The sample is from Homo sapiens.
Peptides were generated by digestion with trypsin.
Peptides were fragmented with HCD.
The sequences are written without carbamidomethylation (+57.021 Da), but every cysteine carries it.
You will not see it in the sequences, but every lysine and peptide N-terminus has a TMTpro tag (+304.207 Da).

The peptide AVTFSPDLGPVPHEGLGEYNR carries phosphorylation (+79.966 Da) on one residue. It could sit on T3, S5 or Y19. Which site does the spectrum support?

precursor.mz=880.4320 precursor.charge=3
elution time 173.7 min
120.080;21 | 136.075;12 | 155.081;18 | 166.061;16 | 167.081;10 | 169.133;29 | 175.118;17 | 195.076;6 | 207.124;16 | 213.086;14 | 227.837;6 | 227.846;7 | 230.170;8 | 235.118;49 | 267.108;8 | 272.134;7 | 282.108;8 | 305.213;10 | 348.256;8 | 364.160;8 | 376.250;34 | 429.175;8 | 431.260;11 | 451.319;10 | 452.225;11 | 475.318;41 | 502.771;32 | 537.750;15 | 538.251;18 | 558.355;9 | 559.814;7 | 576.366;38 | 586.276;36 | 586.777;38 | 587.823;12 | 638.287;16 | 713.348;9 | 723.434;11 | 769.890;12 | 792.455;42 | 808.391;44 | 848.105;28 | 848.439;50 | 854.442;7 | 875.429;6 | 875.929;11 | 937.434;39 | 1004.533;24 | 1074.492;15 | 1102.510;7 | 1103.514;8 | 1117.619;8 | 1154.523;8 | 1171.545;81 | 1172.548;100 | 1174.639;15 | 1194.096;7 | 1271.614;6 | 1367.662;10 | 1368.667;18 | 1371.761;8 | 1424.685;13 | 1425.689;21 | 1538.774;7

The modified site is S5, giving AVTFS[Phospho]PDLGPVPHEGLGEYNR. When tested against b3+ at 576.366 and b4+ at 723.434, the placement at S5 holds and the placement at T3 does not. There is a fit between y7+ at 808.391, y8+ at 937.434 and y10+ at 1171.545 and S5, and none between y7+ at 808.391, y8+ at 937.434 and y10+ at 1171.545 and Y19.

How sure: 99%
Fragment assignments: 1172.548 [y10+ M+1]; 1171.545 [y10+]; 235.118 [internal-PH]; 808.391 [y7+]; 792.455 [b5-H3PO4+]; 475.318 [b2+]; 937.434 [y8+]; 586.777 [y10++ M+1]; 576.366 [b3+]; 586.276 [y10++]; 376.250 [b1+]; 1004.533 [b7-H3PO4+]; 120.080 [imm(F)]; 1425.689 [y13+ M+1]; 538.251 [y9++ M+1]; 155.081 [internal-GP]; 175.118 [y1+]; 638.287 [y5+]; 207.124 [internal-PH-CO]; 537.750 [y9++]; 1174.639 [b9-H3PO4+]; 1074.492 [y9+]; 213.086 [internal-PD]; 1424.685 [y13+]; 136.075 [imm(Y)]; 452.225 [y3+]; 723.434 [b4+]; 875.929 [y16++ M+1]; 1367.662 [y12+]; 305.213 [intact tag]; 558.355 [b3-H2O+]; 1154.523 [y10-NH3+]; 267.108 [internal-HE]; 364.160 [internal-PHE]; 1117.619 [b8-H3PO4+]; 1103.514 [b7+ M+1]; 348.256 [a1+]; 272.134 [y2-NH3+]; 1102.510 [b7+]; 875.429 [y16++]